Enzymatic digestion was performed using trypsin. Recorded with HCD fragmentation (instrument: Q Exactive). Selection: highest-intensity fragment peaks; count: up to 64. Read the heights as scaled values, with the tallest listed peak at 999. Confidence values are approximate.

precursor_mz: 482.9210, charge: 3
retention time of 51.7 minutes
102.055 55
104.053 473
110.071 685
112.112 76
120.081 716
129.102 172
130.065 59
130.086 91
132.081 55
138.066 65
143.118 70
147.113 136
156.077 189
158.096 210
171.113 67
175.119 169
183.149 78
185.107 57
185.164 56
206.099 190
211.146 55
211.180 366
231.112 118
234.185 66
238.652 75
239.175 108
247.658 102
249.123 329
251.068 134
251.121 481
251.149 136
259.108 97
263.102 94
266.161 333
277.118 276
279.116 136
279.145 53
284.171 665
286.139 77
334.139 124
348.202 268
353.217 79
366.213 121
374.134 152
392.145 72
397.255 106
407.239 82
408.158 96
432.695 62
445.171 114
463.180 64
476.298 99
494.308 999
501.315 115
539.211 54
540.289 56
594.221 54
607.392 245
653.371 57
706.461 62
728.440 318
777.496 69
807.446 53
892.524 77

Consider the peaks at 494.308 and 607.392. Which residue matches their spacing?
The spacing comes out at 113.084. That corresponds to leucine or isoleucine (L/I), residue mass 113.084.

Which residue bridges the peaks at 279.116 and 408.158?
A residue mass of 129.043, that of glutamate (E), matches the observed gap of 129.042.

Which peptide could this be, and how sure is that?
MFEFDAVIPLHK - confident

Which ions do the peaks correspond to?
494.308 [y4], 120.081 [imm F], 110.071 [imm H], 284.171 [y2], 251.121 [a2], 104.053 [imm M], 266.161 [y2-H2O], 249.123 [internal FE-CO], 277.118 [internal FE], 348.202 [internal PLH], 607.392 [y5], 129.102 [y1-H2O], 374.134 [internal EFD-H2O], 279.116 [b2], 147.113 [y1], 251.149 [internal LH], 334.139 [internal FDA], 397.255 [y3], 247.658 [y4++], 476.298 [y4-H2O], 259.108 [internal FE-H2O], 408.158 [b3], 263.102 [internal FD], 130.086 [y1-NH3], 286.139 [internal DAV], 892.524 [y8], 392.145 [internal EFD], 143.118 [internal AV-CO], 777.496 [y7], 171.113 [internal AV], 463.180 [internal EFDA], 706.461 [y6], 102.055 [imm E], 539.211 [internal FEFD]

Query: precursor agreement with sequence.
The error is +2.4 ppm, given a calculated m/z of 482.9198.

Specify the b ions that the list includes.
b2 and b3.

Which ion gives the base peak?
What appears at m/z 494.308 is y4, namely the last 4 residues (PLHK), charge 1+.

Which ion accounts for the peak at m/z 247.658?
The ion observed at m/z 247.658 is y4++. It represents the last 4 residues (PLHK), charge 2+.